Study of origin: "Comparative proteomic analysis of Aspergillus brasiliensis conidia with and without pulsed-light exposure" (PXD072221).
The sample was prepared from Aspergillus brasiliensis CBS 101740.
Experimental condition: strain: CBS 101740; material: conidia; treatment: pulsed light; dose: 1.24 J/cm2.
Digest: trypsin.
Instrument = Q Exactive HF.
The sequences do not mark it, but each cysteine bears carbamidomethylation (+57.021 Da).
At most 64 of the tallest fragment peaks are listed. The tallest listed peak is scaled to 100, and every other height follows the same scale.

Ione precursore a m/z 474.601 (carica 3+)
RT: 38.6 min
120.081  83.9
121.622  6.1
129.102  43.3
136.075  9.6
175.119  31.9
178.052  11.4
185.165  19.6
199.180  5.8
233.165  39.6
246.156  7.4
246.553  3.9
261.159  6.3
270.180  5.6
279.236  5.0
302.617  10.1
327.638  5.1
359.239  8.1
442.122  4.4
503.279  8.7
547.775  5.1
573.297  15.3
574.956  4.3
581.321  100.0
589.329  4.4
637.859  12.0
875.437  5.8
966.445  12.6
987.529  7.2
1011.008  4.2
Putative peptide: FIGVIYRPATER [probable]
Modifications: none; Calculated mass: 1420.7827 Da; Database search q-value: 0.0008
Fragment ions:
175.12: y1
573.30: y5
503.28: y8 2+
581.32: y10 2+
637.86: y11 2+
261.16: b2
875.44: y7-NH3
987.53: y8-H2O
233.17: a2
270.18: internal-IGV
120.08: imm F
136.08: imm Y